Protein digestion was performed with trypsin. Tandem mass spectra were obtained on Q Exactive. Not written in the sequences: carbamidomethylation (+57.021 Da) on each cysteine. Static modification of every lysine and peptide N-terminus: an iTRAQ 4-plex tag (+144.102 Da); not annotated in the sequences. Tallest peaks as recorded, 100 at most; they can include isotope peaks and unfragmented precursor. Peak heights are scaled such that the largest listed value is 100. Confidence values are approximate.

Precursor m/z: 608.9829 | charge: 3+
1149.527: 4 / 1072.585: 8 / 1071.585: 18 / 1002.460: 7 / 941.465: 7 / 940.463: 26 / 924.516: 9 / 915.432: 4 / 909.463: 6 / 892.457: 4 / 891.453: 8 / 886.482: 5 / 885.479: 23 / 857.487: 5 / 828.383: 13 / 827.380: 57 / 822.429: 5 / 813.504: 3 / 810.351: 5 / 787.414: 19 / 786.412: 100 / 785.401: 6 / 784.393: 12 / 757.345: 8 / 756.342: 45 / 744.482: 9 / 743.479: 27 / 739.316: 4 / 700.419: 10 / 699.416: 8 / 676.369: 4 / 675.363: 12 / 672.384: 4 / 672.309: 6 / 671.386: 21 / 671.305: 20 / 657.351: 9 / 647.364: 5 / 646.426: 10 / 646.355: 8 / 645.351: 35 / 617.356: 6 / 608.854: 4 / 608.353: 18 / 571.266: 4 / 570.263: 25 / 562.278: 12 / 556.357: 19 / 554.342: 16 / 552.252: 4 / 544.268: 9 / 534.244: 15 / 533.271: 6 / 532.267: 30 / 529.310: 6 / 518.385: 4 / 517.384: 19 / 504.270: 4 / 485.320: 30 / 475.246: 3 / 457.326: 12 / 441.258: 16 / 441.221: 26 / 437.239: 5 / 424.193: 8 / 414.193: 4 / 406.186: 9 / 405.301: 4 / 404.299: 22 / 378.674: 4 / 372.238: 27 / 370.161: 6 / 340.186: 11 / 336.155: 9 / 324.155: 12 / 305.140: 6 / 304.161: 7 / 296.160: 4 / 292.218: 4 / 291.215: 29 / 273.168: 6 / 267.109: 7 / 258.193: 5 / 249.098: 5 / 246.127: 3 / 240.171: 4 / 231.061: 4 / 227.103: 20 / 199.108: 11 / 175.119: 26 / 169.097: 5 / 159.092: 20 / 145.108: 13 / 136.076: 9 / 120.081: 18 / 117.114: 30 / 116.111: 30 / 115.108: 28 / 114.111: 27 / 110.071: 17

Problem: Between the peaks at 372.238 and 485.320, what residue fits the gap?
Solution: The spacing comes out at 113.082. That corresponds to leucine or isoleucine (L/I), residue mass 113.084.

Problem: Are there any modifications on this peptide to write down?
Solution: No, none to report.

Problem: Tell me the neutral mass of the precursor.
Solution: 1823.927 Da, i.e. (m/z − 1.00728) × 3.

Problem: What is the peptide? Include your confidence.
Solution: INLADDVLAWEHER
Certainty: 99%

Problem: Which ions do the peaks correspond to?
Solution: H immonium at 110.071; reporter at 114.111; reporter at 115.108; reporter at 116.111; reporter at 117.114; tag ion at 145.108; W immonium at 159.092; y1+ at 175.119; int DD at 231.061; int EH-H2O at 249.098; b1+ at 258.193; int EH at 267.109; y2+ at 304.161; y5-NH3++ at 370.161; b2+ at 372.238; y5++ at 378.674; y6++ at 414.193; y3-NH3+ at 424.193; y3+ at 441.221; a3+ at 457.326; b3+ at 485.320; y4-H2O+ at 552.252; b4+ at 556.357; y4+ at 570.263; y4+ isotope at 571.266; b5+ at 671.386; b5+ isotope at 672.384; y5-NH3+ at 739.316; y5+ at 756.342; y5+ isotope at 757.345; b6+ at 786.412; b6+ isotope at 787.414; y6-NH3+ at 810.351; y6+ at 827.380; y6+ isotope at 828.383; a7+ at 857.487; b7+ at 885.479; b7+ isotope at 886.482; y7+ at 940.463; y7+ isotope at 941.465

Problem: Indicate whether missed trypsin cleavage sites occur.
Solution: There are none.